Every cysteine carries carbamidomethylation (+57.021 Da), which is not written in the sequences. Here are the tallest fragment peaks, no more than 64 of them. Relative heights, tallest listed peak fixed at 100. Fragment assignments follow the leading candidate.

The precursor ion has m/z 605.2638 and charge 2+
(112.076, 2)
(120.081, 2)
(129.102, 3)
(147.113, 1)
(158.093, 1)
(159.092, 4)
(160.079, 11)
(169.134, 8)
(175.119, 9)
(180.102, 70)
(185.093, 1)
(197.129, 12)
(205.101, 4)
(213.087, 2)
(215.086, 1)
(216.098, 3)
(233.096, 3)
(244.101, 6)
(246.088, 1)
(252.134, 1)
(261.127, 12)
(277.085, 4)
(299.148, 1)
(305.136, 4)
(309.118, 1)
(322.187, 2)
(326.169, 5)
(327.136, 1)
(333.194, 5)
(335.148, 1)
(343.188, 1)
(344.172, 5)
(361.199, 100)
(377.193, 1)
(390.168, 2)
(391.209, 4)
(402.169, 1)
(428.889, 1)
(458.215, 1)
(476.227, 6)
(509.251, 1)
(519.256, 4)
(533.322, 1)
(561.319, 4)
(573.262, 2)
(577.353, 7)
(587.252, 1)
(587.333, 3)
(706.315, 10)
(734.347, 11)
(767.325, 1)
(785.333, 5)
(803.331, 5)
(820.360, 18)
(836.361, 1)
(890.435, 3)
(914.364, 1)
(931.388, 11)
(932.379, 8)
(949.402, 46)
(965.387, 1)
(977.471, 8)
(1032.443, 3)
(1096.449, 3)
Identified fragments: y1 +R 175.119, y2 +W 361.199, y3 +D 476.227, y5 +TE 706.315, y6 +N 820.360, y7 +E 949.402, b2 +LM[+15.9949] 261.127, b3 +E 390.168, y1-NH3 158.093, y2-H2O 343.188, y2-NH3 344.172, y3-H2O 458.215, y6-NH3 803.331, y6-NH3(2+) 402.169, y7-H2O 931.388, y7-NH3 932.379, y8-CH4SO 1032.443, b2-CH4SO 197.129, b3-CH4SO 326.169, b5-H2O 587.252, b7-CH4SO 785.333, precursor-CH4SO(2+) 573.262, internal NT 216.098, internal M[+15.9949]E 277.085, imm W 159.092
Proposed sequence: LM[+15.9949]ENTEDWR
Conf.: 99%
Next best: none found
Calculated monoisotopic mass: 1208.5132 Da | Precursor error: -0.1 ppm | Intensity explained: 59% | Source protein: PDZ and LIM domain protein 7 (PDLIM7, Q9NR12) | Residues: 148-156 | Taxon: Homo sapiens

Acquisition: Sample organism: Homo sapiens. The sample was digested using trypsin. Frag. method: HCD.